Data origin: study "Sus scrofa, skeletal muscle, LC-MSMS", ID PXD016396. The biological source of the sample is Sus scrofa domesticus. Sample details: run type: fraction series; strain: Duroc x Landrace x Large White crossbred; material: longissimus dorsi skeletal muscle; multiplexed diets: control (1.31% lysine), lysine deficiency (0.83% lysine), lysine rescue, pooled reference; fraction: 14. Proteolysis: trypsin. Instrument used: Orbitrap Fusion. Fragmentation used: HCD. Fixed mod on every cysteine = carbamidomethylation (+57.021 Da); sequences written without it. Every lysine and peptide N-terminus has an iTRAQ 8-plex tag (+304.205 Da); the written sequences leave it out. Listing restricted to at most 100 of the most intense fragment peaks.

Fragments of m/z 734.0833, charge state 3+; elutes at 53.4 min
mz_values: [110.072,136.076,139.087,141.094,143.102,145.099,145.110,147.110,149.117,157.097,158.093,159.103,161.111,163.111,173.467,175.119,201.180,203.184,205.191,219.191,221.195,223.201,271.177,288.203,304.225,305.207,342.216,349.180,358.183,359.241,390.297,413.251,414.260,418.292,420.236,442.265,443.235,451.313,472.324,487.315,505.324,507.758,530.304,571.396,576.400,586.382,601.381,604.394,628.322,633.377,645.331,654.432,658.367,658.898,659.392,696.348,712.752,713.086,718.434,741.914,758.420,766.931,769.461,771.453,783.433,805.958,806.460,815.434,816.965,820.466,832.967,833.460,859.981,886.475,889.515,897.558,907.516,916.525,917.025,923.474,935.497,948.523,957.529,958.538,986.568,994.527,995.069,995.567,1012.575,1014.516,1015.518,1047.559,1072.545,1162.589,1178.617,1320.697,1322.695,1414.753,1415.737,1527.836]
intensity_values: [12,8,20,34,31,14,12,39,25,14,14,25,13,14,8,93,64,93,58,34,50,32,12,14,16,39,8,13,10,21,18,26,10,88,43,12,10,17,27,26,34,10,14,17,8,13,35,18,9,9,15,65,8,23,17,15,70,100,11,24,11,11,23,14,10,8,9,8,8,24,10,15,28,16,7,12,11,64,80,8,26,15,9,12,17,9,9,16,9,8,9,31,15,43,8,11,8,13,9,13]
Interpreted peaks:
| m/z | ion |
|---|---|
| 175.119 | y1 |
| 288.203 | y2 |
| 359.241 | y3 |
| 472.324 | y4 |
| 571.396 | y5 |
| 718.434 | y6 |
| 833.460 | y7 |
| 633.377 | y8²⁺ |
| 418.292 | b1 |
| 505.324 | b2 |
| 604.394 | b3 |
| 820.466 | b5 |
| 935.497 | b6 |
| 741.914 | b8²⁺ |
| 815.434 | b9²⁺ |
| 158.093 | y1-NH3 |
| 271.177 | y2-NH3 |
| 342.216 | y3-NH3 |
| 654.432 | y6-CH4SO |
| 769.461 | y7-CH4SO |
| 601.381 | y8-CH4SO²⁺ |
| 487.315 | b2-H2O |
| 586.382 | b3-H2O |
| 948.523 | b12-NH3²⁺ |
| 390.297 | a1 |
| 576.400 | a3 |
| 712.752 | parent-CH4SO³⁺ |
| 713.086 | parent-CH4SO³⁺ M+1 |
Likeliest peptide: LSVTDDKDM[+15.9949]VLALR, 99%
Formula: C81[13C]14H166N24[15N]2O30S
Calculated monoisotopic mass: 2199.2394 Da
Precursor mass error: -5.2 ppm
Bonds covered: 12 of 13
Observed mass: 2199.228 Da
Order not shown by the fragments: T4-D5
Apparently also in the isolation window: HADSVAELGEQIDNLQR [z=3] - y4 530.304, y5 645.331, y6 758.420, y7 886.475, b7 1014.516, y8 1015.518, y9 1072.545